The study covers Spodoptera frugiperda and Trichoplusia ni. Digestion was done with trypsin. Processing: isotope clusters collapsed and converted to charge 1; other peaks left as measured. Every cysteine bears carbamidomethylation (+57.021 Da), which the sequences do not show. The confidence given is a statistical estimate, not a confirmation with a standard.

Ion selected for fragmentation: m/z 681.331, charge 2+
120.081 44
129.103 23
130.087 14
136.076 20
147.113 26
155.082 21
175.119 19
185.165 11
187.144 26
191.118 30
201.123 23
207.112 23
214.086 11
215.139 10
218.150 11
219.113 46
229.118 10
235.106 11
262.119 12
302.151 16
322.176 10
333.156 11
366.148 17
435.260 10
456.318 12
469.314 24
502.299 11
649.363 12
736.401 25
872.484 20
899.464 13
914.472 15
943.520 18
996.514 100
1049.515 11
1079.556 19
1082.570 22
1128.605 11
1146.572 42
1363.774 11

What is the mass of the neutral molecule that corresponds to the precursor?
Take the m/z, subtract 1.00728, multiply what remains by 2, and you get 1360.647 Da.

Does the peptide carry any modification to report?
Yes, modified as follows: oxidation on M3.

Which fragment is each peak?
y1 +K at 147.113; y2 +A at 218.150; y5 +GNL at 502.299; y6 +F at 649.363; y7 +S at 736.401; y8 +Y at 899.464; y9 +P at 996.514; b2 +AF at 219.113; b3 +M(ox) at 366.148; y1-H2O at 129.103; y1-NH3 at 130.087; y2-NH3 at 201.123; y10-CH4SO at 1079.556; b3-CH4SO at 302.151; a2 at 191.118; internal-SF-CO at 207.112; internal-SF at 235.106; immonium F at 120.081; immonium Y at 136.076

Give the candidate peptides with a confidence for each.
1. AFM(ox)PYSFGNLAK: confident

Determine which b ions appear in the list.
b2 and b3.

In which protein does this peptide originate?
Polypeptide N-acetylgalactosaminyltransferase (LOC118264973, A0A9R0CYB3, Spodoptera frugiperda), residues 373 to 384; the same sequence is also encoded elsewhere (other genes: 2).

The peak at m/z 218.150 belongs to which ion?
At m/z 218.150: y2, corresponding to the last 2 residues (AK), charge 1+.